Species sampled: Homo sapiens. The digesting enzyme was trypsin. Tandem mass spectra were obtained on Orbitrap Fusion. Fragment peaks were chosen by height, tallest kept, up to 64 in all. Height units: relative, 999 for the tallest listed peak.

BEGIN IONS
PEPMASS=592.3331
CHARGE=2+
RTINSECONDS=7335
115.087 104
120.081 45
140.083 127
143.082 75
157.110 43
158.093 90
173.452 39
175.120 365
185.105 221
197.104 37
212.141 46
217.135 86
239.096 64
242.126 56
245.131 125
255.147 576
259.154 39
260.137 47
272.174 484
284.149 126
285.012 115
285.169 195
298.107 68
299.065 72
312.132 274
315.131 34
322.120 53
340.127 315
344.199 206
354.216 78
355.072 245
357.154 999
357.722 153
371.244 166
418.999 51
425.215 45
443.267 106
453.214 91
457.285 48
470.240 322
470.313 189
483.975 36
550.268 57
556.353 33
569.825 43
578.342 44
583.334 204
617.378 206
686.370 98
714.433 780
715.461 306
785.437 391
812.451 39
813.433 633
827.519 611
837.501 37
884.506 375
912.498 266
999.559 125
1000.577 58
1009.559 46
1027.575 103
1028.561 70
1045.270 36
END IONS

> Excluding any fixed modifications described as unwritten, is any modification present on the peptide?
Yes, it bears formylation on the N-terminus.

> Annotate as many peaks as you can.
175.120 -> y1 | 272.174 -> y2 | 371.244 -> y3 | 470.313 -> y4 | 617.378 -> y5 | 714.433 -> y6 | 357.722 -> y6++ | 827.519 -> y7 | 999.559 -> y9 | 185.105 -> b1 | 242.126 -> b2 | 357.154 -> b3 | 470.240 -> b4 | 284.149 -> b5++ | 813.433 -> b7 | 912.498 -> b8 | 1009.559 -> b9 | 158.093 -> y1-NH3 | 255.147 -> y2-NH3 | 354.216 -> y3-NH3 | 340.127 -> b3-NH3 | 453.214 -> b4-NH3 | 550.268 -> b5-NH3 | 157.110 -> a1 | 785.437 -> a7 | 884.506 -> a8 | 583.334 -> precursor-H2O++ | 217.135 -> PF-CO internal | 245.131 -> PF internal | 344.199 -> PFV internal | 443.267 -> PFVV internal | 457.285 -> LPFV internal | 120.081 -> imm F

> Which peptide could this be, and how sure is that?
#1 [Formyl]-RGDLPFVVPR - 0.90

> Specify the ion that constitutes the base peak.
The identity of the m/z 357.154 peak is b3: the first 3 residues (RGD), charge 1+.

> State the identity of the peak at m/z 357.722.
m/z 357.722 is assigned as y6++, that is, the last 6 residues (PFVVPR), charge 2+.

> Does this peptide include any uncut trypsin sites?
1; cleavage was missed after R1.

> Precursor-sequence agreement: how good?
Taking 592.3327 as the calculated m/z, the error equals +0.6 ppm.